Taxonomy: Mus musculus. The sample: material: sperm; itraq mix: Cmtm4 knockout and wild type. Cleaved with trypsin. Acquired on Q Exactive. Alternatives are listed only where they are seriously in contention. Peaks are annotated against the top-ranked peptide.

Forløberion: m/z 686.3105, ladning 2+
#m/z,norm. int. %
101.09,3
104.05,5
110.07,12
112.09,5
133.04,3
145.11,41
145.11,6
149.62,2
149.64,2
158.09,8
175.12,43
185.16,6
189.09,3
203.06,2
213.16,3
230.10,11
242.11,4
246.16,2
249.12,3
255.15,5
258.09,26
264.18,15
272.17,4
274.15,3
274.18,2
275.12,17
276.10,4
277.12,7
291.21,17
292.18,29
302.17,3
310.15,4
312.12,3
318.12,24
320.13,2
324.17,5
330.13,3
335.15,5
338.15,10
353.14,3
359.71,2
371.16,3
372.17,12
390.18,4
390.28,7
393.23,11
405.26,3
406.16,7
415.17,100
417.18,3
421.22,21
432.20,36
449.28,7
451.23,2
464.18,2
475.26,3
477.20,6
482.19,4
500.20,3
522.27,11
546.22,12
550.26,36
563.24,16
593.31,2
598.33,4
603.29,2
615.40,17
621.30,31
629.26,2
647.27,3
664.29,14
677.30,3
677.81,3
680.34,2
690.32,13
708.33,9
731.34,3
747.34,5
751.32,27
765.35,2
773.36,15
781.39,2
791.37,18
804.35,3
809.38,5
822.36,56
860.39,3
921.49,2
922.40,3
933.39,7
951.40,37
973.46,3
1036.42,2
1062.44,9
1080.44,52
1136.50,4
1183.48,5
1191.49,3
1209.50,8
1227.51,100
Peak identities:
104.05,immonium M
112.09,immonium R-NH3
133.04,immonium C(cam)
145.11,tag ion
158.09,y(1)-NH3
175.12,y(1)
230.10,internal PC(+57.02)-CO
258.09,internal PC(+57.02)
264.18,a(1)
292.18,b(1)
312.12,internal EEA-H2O
318.12,y(2)-NH3
330.13,internal EEA
335.15,y(2)
393.23,a(2)
415.17,y(3)-NH3
417.18,internal STMP
421.22,b(2)
432.20,y(3)
522.27,a(3)
546.22,y(4)-NH3
550.26,b(3)
563.24,y(4)
593.31,a(4)
603.29,b(4)-H2O
621.30,b(4)
647.27,y(5)-NH3
664.29,y(5)
677.30,parent-H2O^2
677.81,parent-H2O^2 13C
680.34,a(5)
690.32,b(5)-H2O
708.33,b(5)
751.32,y(6)
781.39,a(6)
791.37,b(6)-H2O
804.35,y(7)-H2O
809.38,b(6)
822.36,y(7)
922.40,b(7)-H2O
933.39,y(8)-H2O
951.40,y(8)
1062.44,y(9)-H2O
1080.44,y(9)
Assignment: (+144.10)-FEEASTMPC(+57.02)R (prob. 99%)
Modified residues: an iTRAQ 4-plex tag on the N-terminus and carbamidomethylation on C9; Molecular formula: C54[13C]3H90N15[15N]O19S2; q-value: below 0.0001; Protein: Transducin beta-like protein 2 (Tbl2, Q9R099); Species: Mus musculus; Residues whose order the peaks leave open: none